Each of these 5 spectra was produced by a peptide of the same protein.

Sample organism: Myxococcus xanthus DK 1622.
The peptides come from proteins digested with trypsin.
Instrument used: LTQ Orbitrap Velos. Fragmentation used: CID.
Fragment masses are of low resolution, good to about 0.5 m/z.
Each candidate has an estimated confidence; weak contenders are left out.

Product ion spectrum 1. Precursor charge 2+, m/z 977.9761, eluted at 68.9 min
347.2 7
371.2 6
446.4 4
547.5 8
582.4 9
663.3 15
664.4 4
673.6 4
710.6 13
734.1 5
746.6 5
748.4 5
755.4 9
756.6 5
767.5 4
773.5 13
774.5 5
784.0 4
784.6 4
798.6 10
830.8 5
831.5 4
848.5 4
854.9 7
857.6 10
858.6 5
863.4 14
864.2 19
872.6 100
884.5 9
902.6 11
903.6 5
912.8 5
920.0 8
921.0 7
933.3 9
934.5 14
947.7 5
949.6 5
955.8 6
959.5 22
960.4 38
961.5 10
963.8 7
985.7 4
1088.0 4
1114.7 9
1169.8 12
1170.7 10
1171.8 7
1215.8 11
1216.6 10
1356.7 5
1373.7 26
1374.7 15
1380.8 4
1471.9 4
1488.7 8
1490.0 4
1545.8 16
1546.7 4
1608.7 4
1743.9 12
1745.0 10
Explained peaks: 446.4 = y4, 547.5 = y5, 710.6 = y6, 857.6 = y7, 985.7 = y8, 1114.7 = y9, 1215.8 = y10, 1373.7 = y12, 1488.7 = y13, 1545.8 = y14, 773.5 = y14(2+), 1743.9 = y16, 872.6 = y16(2+), 582.4 = b6, 1608.7 = b15, 1356.7 = y12-NH3, 1471.9 = y13-NH3, 1380.8 = a13, 858.6 = y7 M+1, 1216.6 = y10 M+1, 1374.7 = y12 M+1, 1546.7 = y14 M+1, 1745.0 = y16 M+1
ID: PNPTGDGTTEQFYTVSIK
Certainty: 99%

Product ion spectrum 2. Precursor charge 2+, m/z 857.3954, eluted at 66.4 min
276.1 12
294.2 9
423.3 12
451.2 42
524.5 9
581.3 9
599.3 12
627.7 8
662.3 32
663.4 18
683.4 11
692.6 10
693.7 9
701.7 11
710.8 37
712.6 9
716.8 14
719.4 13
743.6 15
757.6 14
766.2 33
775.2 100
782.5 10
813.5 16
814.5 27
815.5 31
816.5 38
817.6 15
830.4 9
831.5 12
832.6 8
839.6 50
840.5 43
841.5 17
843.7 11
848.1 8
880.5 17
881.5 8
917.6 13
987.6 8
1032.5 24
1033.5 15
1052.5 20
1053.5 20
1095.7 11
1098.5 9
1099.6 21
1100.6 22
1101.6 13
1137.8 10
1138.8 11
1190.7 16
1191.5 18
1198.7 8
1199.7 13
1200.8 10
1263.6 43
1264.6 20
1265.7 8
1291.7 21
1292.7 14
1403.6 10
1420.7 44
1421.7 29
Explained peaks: 294.2 = y2, 1052.5 = y10, 1263.6 = y12, 451.2 = b3, 662.3 = b5, 917.6 = b8, 1032.5 = b9, 1190.7 = b11, 1291.7 = b12, 1420.7 = b13, 276.1 = y2-H2O, 423.3 = y3 or a3, 775.2 = b14(2+) or y14-H2O(2+), 663.4 = b5 M+1, 1033.5 = b9 M+1, 1264.6 = y12 M+1, 1292.7 = b12 M+1, 1421.7 = b13 M+1
ID: FFRPNPTGDGTTEQF
Certainty: 99%

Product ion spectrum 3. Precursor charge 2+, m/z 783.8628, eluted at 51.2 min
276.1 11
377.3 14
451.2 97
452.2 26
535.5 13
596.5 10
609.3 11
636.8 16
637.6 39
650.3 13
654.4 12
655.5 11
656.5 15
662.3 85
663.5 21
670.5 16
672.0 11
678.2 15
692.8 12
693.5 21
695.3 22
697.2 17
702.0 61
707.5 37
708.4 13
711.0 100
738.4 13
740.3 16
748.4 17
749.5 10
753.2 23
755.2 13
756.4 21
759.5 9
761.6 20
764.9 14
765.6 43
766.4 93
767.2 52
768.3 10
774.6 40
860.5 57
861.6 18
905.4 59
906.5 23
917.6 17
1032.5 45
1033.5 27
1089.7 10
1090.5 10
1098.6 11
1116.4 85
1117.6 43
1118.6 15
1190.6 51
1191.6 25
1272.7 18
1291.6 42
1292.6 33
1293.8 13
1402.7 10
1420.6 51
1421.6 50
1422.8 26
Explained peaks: 276.1 = y2, 650.3 = y6, 707.5 = y7, 905.4 = y9, 1116.4 = y11, 636.8 = y12(2+), 451.2 = b3, 662.3 = b5, 759.5 = b6, 860.5 = b7, 1032.5 = b9, 1190.6 = b11, 1291.6 = b12, 1420.6 = b13, 774.6 = precursor-H2O(2+), 452.2 = b3 M+1, 663.5 = b5 M+1, 708.4 = y7 M+1, 861.6 = b7 M+1, 906.5 = y9 M+1, 1033.5 = b9 M+1, 1117.6 = y11 M+1, 1191.6 = b11 M+1, 1292.6 = b12 M+1, 1421.6 = b13 M+1
ID: FFRPNPTGDGTTEQ
Certainty: 99%

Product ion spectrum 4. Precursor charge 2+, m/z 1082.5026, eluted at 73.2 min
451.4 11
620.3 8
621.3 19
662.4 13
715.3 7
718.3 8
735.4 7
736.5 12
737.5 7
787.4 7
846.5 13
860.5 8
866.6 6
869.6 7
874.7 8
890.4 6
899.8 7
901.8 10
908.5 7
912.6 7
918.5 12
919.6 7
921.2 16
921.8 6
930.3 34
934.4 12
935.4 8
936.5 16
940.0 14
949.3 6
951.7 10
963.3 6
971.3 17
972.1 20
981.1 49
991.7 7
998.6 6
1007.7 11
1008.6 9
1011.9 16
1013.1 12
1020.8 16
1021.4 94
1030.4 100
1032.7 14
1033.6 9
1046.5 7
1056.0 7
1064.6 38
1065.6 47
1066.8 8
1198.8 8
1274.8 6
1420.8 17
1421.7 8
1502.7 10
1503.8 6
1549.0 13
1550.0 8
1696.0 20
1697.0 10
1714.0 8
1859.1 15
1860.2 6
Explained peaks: 1502.7 = y14, 1714.0 = y16, 451.4 = b3, 662.4 = b5, 860.5 = b7, 1032.7 = b9, 1420.8 = b13, 1549.0 = b14, 1696.0 = b15, 1859.1 = b16, 930.3 = b16(2+), 1030.4 = b18(2+), 899.8 = b8-H2O, 1274.8 = b12-NH3, 1021.4 = b18-H2O(2+), 1033.6 = b9 M+1, 1421.7 = b13 M+1, 1503.8 = y14 M+1, 1550.0 = b14 M+1, 1697.0 = b15 M+1, 1860.2 = b16 M+1
ID: FFRPNPTGDGTTEQFYTVS
Certainty: 99%

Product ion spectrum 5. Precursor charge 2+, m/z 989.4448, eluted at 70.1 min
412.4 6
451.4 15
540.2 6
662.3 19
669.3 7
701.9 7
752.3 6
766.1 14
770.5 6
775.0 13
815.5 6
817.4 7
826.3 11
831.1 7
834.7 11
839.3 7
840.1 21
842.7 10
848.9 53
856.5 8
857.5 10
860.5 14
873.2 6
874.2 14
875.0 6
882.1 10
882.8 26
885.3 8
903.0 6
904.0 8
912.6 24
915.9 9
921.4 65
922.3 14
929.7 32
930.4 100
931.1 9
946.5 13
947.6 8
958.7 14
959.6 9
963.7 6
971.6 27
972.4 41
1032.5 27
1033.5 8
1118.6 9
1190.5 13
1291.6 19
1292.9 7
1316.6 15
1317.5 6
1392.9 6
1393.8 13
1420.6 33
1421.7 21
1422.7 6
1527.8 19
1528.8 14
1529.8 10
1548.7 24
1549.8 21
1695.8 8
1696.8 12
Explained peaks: 946.5 = y8, 1118.6 = y10, 1316.6 = y12, 842.7 = y15(2+), 915.9 = y16(2+), 662.3 = b5, 860.5 = b7, 1032.5 = b9, 1190.5 = b11, 1291.6 = b12, 1420.6 = b13, 1548.7 = b14, 775.0 = b14(2+), 1695.8 = b15, 848.9 = b15(2+), 930.4 = b16(2+), 540.2 = y4-H2O, 669.3 = y5-H2O, 770.5 = y6-H2O, 947.6 = y8 M+1, 1033.5 = b9 M+1, 1317.5 = y12 M+1, 1421.7 = b13 M+1, 1549.8 = b14 M+1
ID: FFRPNPTGDGTTEQFYT
Certainty: 99%

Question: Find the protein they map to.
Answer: Protein ImpD (MXAN_4809, Q1D303).

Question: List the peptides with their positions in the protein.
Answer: FFRPNPTGDGTTEQ (89-102), FFRPNPTGDGTTEQF (89-103), FFRPNPTGDGTTEQFYT (89-105), FFRPNPTGDGTTEQFYTVS (89-107), PNPTGDGTTEQFYTVSIK (92-109).

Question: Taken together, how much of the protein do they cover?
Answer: 21 of 163 residues (13%).